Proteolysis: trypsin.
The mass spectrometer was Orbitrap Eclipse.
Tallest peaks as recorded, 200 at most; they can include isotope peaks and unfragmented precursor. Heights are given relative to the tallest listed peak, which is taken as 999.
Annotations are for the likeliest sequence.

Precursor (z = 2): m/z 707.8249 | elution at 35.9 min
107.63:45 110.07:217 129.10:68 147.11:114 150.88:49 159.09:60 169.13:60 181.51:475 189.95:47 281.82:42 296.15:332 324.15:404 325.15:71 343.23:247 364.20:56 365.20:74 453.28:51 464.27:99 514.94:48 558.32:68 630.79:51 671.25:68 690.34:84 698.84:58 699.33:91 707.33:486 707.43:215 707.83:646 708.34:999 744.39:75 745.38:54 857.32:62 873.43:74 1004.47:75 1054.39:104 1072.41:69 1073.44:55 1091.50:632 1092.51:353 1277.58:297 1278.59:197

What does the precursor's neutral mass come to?
(m/z − 1.00728) × 2 = 1413.635 Da.

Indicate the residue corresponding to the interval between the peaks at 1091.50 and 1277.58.
The observed gap, 186.08, agrees with the residue mass of tryptophan (W), 186.08.

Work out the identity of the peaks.
707.83	precursor++
1091.50	y10+
324.15	b2+
1092.51	y10+ iso1
296.15	a2+
1277.58	y11+
343.23	y3+
110.07	imm H
1278.59	y11+ iso1
147.11	y1+
1004.47	y9+
744.39	y7+
873.43	y8+
325.15	b2+ iso1
1072.41	b9+
671.25	b5+
558.32	y5+
129.10	y1-H2O+
857.32	b7+
159.09	imm W
453.28	y4-H2O+

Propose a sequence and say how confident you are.
HWSMEGESQPVK, 0.99

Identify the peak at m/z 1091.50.
m/z 1091.50 represents y10+, namely the last 10 residues (SMEGESQPVK), charge 1+.